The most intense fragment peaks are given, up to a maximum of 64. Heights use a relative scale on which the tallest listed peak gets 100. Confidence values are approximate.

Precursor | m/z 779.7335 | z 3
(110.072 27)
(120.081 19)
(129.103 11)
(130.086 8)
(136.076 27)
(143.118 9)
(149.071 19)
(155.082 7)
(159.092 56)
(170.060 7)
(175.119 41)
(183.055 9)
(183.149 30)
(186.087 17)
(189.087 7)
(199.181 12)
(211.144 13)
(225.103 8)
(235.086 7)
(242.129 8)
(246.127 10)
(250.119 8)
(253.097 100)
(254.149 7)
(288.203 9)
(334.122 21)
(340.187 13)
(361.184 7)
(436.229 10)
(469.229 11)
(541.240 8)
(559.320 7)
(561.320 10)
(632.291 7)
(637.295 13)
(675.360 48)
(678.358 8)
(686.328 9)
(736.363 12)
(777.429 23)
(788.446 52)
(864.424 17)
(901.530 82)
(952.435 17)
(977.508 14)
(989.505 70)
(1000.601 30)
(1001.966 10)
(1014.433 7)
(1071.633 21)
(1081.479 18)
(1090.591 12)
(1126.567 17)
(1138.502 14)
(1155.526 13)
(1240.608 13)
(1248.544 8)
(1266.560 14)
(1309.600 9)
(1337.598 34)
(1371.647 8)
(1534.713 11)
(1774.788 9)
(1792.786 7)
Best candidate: TSTLRN[+0.9840]DYEGQAVLINC[+57.0215]LLR
P(correct): 0.95
Mods: deamidation on N6 and carbamidomethylation on C17 | Chemical formula: C99H165N29O34S | Theoretical neutral mass: 2336.1794 Da | Backbone bonds with an ion: 13 of 19 | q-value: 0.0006 | Precursor neutral mass: 2336.179 Da
Ion assignments:
imm(Y): 136.08
y1: 175.12
b2: 189.09
y2: 288.20
b9(2+): 541.24
b5: 559.32
y4: 561.32
y5: 675.36
y6: 788.45
y7: 901.53
b8: 952.44
y8: 1000.60
y9: 1071.63
b9: 1081.48
b10: 1138.50
b11-H2O: 1248.54
b11: 1266.56
a12: 1309.60
b12: 1337.60

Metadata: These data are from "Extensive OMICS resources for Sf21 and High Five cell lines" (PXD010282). Species listed for the study: Spodoptera frugiperda and Trichoplusia ni. Sample details: strain: Sf21; material: cells; extract: tryptic peptides, high pH reversed-phase prefractionated; method: MaxQuant Andromeda peak list, HCD FTMS. The proteins underwent trypsin digestion. These are deconvoluted peaks, so an ion of higher charge, the precursor included, can appear at its 1+ m/z.